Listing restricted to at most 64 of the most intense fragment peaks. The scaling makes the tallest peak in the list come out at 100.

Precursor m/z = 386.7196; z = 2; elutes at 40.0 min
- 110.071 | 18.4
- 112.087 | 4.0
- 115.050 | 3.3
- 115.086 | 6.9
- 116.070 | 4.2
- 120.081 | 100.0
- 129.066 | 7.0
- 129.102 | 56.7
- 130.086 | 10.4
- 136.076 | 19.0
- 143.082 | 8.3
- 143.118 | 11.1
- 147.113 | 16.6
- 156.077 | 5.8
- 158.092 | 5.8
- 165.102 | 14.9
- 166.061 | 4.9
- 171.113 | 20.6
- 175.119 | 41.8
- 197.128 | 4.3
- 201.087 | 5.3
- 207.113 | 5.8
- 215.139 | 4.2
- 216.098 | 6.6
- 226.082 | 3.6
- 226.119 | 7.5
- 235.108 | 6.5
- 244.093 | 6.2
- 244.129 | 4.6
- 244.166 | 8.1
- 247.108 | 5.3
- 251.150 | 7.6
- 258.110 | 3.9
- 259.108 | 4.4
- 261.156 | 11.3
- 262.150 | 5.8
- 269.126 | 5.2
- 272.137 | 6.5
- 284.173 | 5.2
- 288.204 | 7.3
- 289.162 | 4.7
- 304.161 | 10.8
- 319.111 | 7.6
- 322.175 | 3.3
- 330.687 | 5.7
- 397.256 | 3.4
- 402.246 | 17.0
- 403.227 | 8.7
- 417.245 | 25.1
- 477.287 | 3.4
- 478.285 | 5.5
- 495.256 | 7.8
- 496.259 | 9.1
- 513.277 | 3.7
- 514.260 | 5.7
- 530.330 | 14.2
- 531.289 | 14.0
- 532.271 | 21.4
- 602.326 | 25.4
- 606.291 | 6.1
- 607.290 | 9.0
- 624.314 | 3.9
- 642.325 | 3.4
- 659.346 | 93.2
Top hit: LGAELNR
Confidence in the match: 98%
PTMs: none; Chemical formula: C32H57N11O11; Monoisotopic mass: 771.4239 Da; Mass error: +1.0 ppm; Matched intensity: 33%; Cleavages seen: 6 of 6; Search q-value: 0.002; Protein: Antibiotic biosynthesis monooxygenase (GQ588_04235, A0A857DF52); Precursor neutral mass: 771.425 Da; Stretches of unproven order: none
Identified fragments: {"imm. R-NH3": 112.09, "a_2": 143.12, "y_1-NH3": 158.09, "b_2": 171.11, "y_1": 175.12, "internal GAE": 258.11, "y_2-NH3": 272.14, "y_2": 289.16, "y_3": 402.25, "y_4-H2O": 513.28, "y_4-NH3": 514.26, "y_4": 531.29, "y_5": 602.33, "y_6-NH3": 642.33, "y_6": 659.35}

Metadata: The enzyme used for digestion was trypsin. Recorded with HCD fragmentation (instrument: Orbitrap Exploris 480).